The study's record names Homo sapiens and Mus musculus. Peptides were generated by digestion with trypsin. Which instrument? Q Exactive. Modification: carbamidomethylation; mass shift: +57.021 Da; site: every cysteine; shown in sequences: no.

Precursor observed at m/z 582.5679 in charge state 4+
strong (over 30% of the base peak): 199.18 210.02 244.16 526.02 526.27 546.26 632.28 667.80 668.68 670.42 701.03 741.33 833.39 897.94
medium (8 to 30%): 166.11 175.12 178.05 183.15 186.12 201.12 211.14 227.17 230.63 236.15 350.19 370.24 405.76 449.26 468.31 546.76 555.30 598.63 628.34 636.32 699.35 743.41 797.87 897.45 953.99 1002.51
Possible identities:
1. LIPPLKALFAGDIEEMEERR, very high
Chemical formula: C104H171N27O31S
Precursor mass error: +3.0 ppm
Backbone bonds with an ion: 13 of 19
Taxon: Homo sapiens
Precursor neutral mass: 2326.242 Da
Order not fixed by the main ion series: G11-D12, I13-E17
Peaks accounted for:
| m/z | ion |
|---|---|
| 166.11 | y2^2 |
| 175.12 | y1 |
| 183.15 | internal IP-CO |
| 199.18 | a2 |
| 211.14 | internal IP |
| 227.17 | b2 |
| 230.63 | y3^2 |
| 526.02 | y18^4 |
| 526.27 | y18^4 M+1 |
| 546.26 | y8^2 |
| 598.63 | y15^3 |
| 632.28 | y10^2 |
| 636.32 | y16^3 |
| 667.80 | y11^2 |
| 668.68 | y17^3 |
| 701.03 | y18^3 |
| 741.33 | y12^2 |
| 797.87 | y13^2 |
| 833.39 | y14^2 |
| 897.45 | y15^2 |
| 897.94 | y15^2 M+1 |
| 953.99 | y16^2 |
| 1002.51 | y17^2 |